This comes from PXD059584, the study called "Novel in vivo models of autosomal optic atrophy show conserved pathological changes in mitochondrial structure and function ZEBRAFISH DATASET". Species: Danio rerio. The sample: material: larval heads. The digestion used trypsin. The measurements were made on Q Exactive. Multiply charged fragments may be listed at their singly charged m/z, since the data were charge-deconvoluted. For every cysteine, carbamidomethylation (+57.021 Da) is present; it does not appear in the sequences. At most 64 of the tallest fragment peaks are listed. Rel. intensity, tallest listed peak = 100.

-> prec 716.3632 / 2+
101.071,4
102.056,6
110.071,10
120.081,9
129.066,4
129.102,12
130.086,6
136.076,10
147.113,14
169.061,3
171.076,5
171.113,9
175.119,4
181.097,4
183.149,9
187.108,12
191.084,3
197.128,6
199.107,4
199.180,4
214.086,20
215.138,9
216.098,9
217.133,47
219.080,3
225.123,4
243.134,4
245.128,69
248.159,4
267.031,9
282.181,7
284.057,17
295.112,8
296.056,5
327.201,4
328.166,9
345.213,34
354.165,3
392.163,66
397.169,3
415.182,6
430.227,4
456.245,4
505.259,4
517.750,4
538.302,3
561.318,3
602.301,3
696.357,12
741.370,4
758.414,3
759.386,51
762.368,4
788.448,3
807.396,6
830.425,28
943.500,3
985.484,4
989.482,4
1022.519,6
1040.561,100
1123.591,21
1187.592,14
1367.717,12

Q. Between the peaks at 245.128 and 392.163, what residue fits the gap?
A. The difference is 147.035, which corresponds to methionine (M) with oxidation, residue mass 147.035.

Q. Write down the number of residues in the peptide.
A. 13 residues.

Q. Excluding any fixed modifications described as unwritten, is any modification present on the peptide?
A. Yes, modified as follows: oxidation on M3.

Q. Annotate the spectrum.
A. [(147.11, "y1 +K"), (248.16, "y2 +T"), (345.21, "y3 +P"), (759.39, "y7"), (830.43, "y8 +A"), (943.50, "y9 +I"), (1040.56, "y10 +P"), (1187.59, "y11 +M(ox)"), (245.13, "b2 +PF"), (392.16, "b3 +M(ox)"), (602.30, "b5 +PI"), (129.10, "y1-H2O"), (130.09, "y1-NH3"), (327.20, "y3-H2O"), (456.25, "y4-H2O"), (741.37, "y7-H2O"), (1123.59, "y11-CH4SO"), (328.17, "b3-CH4SO"), (538.30, "b5-CH4SO"), (217.13, "a2"), (171.11, "PT-CO internal"), (181.10, "PT-H2O internal"), (199.11, "PT internal"), (282.18, "PIA internal"), (295.11, "FM(ox) internal"), (415.18, "PTSE internal"), (102.06, "immonium E"), (120.08, "immonium F")]

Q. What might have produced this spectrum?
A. PFM(ox)PIAPTSEPTK
Assignment confidence: 0.99

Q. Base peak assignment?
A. m/z 1040.561 = y10; the last 10 residues (PIAPTSEPTK), charge 1+.

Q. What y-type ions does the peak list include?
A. y1, y2, y3, y7, y8, y9, y10 and y11.